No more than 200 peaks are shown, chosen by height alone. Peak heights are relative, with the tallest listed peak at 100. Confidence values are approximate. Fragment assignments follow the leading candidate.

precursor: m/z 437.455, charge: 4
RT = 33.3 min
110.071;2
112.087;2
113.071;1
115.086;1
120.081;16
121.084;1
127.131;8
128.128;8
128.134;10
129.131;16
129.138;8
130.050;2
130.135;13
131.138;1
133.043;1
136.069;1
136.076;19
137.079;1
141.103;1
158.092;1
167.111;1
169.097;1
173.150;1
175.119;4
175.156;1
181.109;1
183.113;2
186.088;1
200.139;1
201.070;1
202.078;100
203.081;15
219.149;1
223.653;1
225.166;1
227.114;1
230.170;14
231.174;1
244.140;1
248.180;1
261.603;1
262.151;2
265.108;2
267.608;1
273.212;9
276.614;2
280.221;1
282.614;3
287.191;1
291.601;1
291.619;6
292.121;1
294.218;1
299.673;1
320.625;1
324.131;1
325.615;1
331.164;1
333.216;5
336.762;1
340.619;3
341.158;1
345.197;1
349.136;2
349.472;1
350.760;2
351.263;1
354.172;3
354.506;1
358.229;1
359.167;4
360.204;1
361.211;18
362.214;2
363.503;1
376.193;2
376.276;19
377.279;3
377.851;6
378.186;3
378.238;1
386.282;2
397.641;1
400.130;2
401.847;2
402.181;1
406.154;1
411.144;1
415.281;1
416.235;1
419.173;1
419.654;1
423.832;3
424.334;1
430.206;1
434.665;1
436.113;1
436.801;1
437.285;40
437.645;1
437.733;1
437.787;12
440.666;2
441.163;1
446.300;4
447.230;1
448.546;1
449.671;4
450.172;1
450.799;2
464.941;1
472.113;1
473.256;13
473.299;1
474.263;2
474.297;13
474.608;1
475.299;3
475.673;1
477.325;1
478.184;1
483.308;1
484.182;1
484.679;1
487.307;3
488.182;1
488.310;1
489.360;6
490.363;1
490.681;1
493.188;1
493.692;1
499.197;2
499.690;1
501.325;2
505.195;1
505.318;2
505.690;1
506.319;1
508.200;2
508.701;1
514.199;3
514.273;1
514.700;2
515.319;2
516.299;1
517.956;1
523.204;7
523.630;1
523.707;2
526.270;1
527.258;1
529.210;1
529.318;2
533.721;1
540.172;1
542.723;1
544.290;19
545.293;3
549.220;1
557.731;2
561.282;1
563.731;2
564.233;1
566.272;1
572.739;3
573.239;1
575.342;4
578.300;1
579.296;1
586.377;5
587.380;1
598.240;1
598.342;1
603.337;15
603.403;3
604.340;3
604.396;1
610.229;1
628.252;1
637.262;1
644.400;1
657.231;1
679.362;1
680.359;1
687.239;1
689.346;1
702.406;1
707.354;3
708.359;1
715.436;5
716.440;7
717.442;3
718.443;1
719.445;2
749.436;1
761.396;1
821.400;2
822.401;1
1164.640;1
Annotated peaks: y1 +R (175.119), y2 +S (262.151), y3 +N (376.193), y4 +A (447.230), y5 +P (544.290), y6^2 +D[Cation:Ca] (349.136), y7^2 +N (406.154), y8^2 +S (449.671), y9^2 +F (523.204), y10^2 +V (572.739), y11^2 +E (637.262), b1 +[TMT6plex]-M (361.211), b2 +I (474.297), b3 +E (603.337), b4 +V (702.406), y1-NH3 (158.092), y2-H2O (244.140), y3-NH3 (359.167), y4-NH3 (430.206), y5-H2O (526.270), y5-NH3 (527.258), y6-NH3^2 (340.619), y7-NH3^2 (397.641), y8-H2O^2 (440.666), y9-H2O^2 (514.199), y10-H2O^2 (563.731), y11-H2O^2 (628.252), a1 (333.216), a2 (446.300), a3 (575.342), internal ND[Cation:Ca]PA (436.113), R-NH3 immonium (112.087), F immonium (120.081), cleaved tag (230.170), tag reporter (127.131), tag reporter (128.128), tag reporter (128.134), tag reporter (129.131), tag reporter (129.138), tag reporter (130.135), tag reporter (131.138), F immonium 13C (121.084), cleaved tag 13C (231.174), b1 13C (362.214), y8^2 13C (450.172), b2 13C (475.299), y9-H2O^2 13C (514.700), y9^2 13C (523.707), y5 13C (545.293), y10-H2O^2 13C (564.233), y10^2 13C (573.239), b3 13C (604.340)
Candidate sequences:
1) [TMT6plex]-MIEVFSNDPANSR plus a calcium ion in place of two protons (+37.947 Da), site not determined 0.90

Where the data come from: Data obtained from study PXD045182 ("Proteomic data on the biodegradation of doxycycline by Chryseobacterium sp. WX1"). Taxon: Chryseobacterium sp. P567. Digestion: trypsin. Instrument = Orbitrap Exploris 480; fragmentation = HCD.